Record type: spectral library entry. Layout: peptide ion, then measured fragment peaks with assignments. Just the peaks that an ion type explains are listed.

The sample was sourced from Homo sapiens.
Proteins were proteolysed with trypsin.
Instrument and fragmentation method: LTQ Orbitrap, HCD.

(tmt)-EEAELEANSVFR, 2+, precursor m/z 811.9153
112.0870	131	imm(R-NH3)
120.0809	328	imm(F)
158.0926	222	y1-NH3
175.1191	886	y1
230.1705	999	whole tag
243.1342	116	int. EL
255.1095	72	int. ANS-H2O
273.1199	77	int. ANS
305.1612	308	y2-NH3
322.1877	116	y2
330.1298	83	int. EAE
331.2182	339	a1
359.2132	474	b1
421.2563	88	y3
460.2613	195	a2
488.2562	398	b2
508.2880	95	y4
531.2979	66	a3
559.2930	260	b3
605.3012	83	y5-NH3
622.3325	75	y5
660.3420	148	a4
688.3357	868	b4
693.3685	425	y6
801.4196	523	b5
802.9122	75	precursor-H2O(2+)
822.4121	118	y7
902.4682	94	a6
930.4628	585	b6
935.4951	284	y8
1001.5004	344	b7
1064.5406	136	y9
1115.5419	154	b8
1135.5757	312	y10
1184.5631	130	b9-H2O
1202.5747	149	b9
1264.6173	293	y11
Chance of being right: 99%

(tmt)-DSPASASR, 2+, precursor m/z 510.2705
112.0869	225	imm(R-NH3)
157.1083	62	y1-H2O
158.0924	340	y1-NH3
159.0765	71	int. AS
169.0970	56	int. PA
175.1189	856	y1
230.1703	417	whole tag
238.1188	47	int. SPA-H2O
245.1247	275	y2-NH3
256.1292	131	int. SPA
262.1513	60	y2
316.1618	78	y3-NH3
327.1661	63	int. PASA
333.1887	45	y3
345.1972	376	b1
403.1938	46	y4-NH3
404.2336	184	a2
420.2196	66	y4
432.2295	394	b2
491.2567	53	y5
501.2661	141	precursor-H2O(2+)
529.2823	46	b3
571.2820	87	y6-NH3
572.3251	124	a4
588.3102	274	y6
600.3190	368	b4
657.3318	121	y7-H2O
658.3207	45	y7-NH3
659.3580	124	a5
669.3402	240	b5-H2O
675.3420	999	y7
687.3509	424	b5
730.3934	135	a6
758.3893	181	b6
827.4090	41	b7-H2O
Chance of being right: 99%

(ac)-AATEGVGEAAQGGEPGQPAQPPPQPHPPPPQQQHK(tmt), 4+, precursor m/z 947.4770
110.0714	167	imm(H)
141.1026	98	int. PA-CO
155.0816	201	int. PG
169.0974	159	int. PA
172.1084	313	int. AQ-CO
185.0924	173	b2
187.0713	199	int. EG
195.1132	207	int. PP
200.1032	103	int. AQ
207.1249	187	int. PH-CO
226.1188	230	int. QP
230.1704	311	whole tag
235.1192	221	int. PH
258.1092	166	int. GEA
258.1455	108	a3
268.1296	454	b3-H2O
283.1403	736	int. PGQ
286.1400	301	b3
288.1188	336	int. TEG
297.1562	473	int. QPA
323.1712	347	int. QPP
359.1573	127	int. ATEG
376.2762	338	y1
397.1723	434	b4-H2O
415.1821	306	b4
420.2237	461	int. QPPP
451.2308	169	int. PPQQ
454.1945	304	b5-H2O
460.2310	135	int. PQPH
472.2039	933	b5
497.7851	117	y6(2+)
513.3348	378	y2
546.3121	563	y7(2+)
557.2833	434	int. PPQPH
571.2742	281	b6
579.2892	216	int. PPQQQ
594.8381	361	y8(2+)
614.6709	235	y14(3+)
628.2945	104	b7
641.3937	102	y3
643.3642	999	y9(2+)
654.3367	633	int. PPPQPH
760.4224	104	y11(2+)
769.4495	127	y4
872.9722	184	y13(2+)
921.5040	491	y14(2+)
922.0042	683	y14(2+) 13C
970.0298	708	y15(2+)
994.5625	232	y6
1025.5442	137	y16-NH3(2+)
1091.6134	534	y7
1118.1055	120	y18(2+)
1188.6709	429	y8
1285.7227	933	y9
1519.8269	102	y11
Chance of being right: 99%